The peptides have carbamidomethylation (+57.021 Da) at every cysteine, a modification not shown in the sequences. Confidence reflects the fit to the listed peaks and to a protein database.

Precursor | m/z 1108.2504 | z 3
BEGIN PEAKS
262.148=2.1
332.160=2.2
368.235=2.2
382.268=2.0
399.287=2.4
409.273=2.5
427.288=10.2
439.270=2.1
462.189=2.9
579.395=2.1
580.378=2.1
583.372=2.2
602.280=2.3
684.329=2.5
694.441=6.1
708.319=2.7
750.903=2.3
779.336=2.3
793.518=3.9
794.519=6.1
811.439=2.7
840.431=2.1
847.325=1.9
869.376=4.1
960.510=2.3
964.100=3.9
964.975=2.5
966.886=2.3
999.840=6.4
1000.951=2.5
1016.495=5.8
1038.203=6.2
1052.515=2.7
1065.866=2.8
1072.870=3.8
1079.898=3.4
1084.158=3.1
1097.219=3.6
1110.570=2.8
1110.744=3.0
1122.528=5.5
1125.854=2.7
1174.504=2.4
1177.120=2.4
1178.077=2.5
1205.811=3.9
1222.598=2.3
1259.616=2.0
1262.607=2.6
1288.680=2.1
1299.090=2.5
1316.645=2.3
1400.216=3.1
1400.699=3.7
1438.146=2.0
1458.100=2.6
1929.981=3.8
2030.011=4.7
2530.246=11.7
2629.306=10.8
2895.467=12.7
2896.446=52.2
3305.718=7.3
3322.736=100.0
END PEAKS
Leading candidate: VLLTPGLVSAQDVTPESDVLIRPVDETTN[Deamidated]SR
Estimated probability: 85%
Mods: deamidation on N29; Calculated monoisotopic mass: 3321.7304 Da; Cleavages seen: 10 of 30; From protein: Sperm equatorial segment protein 1 (Spesp1, Q9D5A0); Order not shown by the fragments: V1-L3, G6-L7, S9-V13, P15-D18, V19-D25, E26-N29, S30-R31
Ion assignments: 262.148 y2, 409.273 b4-H2O, 427.288 b4, 694.441 b7, 708.319 y6, 750.903 y13^2, 793.518 b8, 964.975 y17^2, 999.840 y28^3, 1178.077 y21-NH3^2, 1400.216 y26^2, 2030.011 y18, 2530.246 y23, 2629.306 y24, 2896.446 y27, 3322.736 prec

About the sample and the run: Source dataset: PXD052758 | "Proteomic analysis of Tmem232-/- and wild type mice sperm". The sample analysed here came from Mus musculus. Sample conditions: material: sperm from caudal epididymis; time: 8 weeks old; multiplexed genotypes: Tmem232 knockout and wild type. Digestion: trypsin. What were the spectra measured on? timsTOF Pro. Processing: isotope clusters collapsed and converted to charge 1; other peaks left as measured.